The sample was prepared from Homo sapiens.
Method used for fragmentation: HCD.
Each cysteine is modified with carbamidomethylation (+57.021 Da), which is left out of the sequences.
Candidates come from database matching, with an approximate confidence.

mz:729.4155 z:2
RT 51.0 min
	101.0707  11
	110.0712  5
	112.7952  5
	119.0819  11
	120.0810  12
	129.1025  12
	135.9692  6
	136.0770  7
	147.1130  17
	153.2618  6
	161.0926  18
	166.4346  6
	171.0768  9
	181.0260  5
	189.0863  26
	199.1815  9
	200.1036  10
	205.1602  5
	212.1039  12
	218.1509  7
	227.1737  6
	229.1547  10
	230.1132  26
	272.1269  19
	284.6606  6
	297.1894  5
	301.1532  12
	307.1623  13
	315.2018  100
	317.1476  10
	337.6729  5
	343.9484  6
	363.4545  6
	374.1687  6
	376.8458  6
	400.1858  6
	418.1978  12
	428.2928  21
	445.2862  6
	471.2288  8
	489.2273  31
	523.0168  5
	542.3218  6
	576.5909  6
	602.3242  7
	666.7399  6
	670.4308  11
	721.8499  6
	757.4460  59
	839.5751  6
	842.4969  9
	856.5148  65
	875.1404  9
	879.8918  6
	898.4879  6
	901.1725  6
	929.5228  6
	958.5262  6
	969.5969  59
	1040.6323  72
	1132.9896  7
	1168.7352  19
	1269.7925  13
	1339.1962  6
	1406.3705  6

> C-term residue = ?
Lysine, written K.

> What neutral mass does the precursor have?
Multiplying (m/z − 1.00728) by 2 gives a neutral mass of 1456.816 Da.

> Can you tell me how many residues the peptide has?
14 residues.

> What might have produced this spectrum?
TSTQALVSELLPAK
Confidence: high, 99%

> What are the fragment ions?
y3: 315.2018
y10: 1040.6323
y8: 856.5148
y7: 757.4460
y9: 969.5969
b5: 489.2273
internal TQ: 230.1132
b2: 189.0863
y4: 428.2928
b3-H2O: 272.1269
a2: 161.0926
y1: 147.1130
internal TQ-H2O: 212.1039
y1-H2O: 129.1025
b4: 418.1978
internal TQA: 301.1532
immonium Q: 101.0707
internal STQ: 317.1476
internal QA: 200.1036
internal LL-CO: 199.1815
b2-H2O: 171.0768
b5-H2O: 471.2288
b6: 602.3242
y2: 218.1509
b4-H2O: 400.1858
internal LL: 227.1737

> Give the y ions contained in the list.
y1, y2, y3, y4, y7, y8, y9 and y10.

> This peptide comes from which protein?
Nuclear mitotic apparatus protein 1 (NUMA1, Q14980), residues 1351 to 1364.

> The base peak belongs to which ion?
m/z 315.2018 represents y3, namely the last 3 residues (PAK), charge 1+.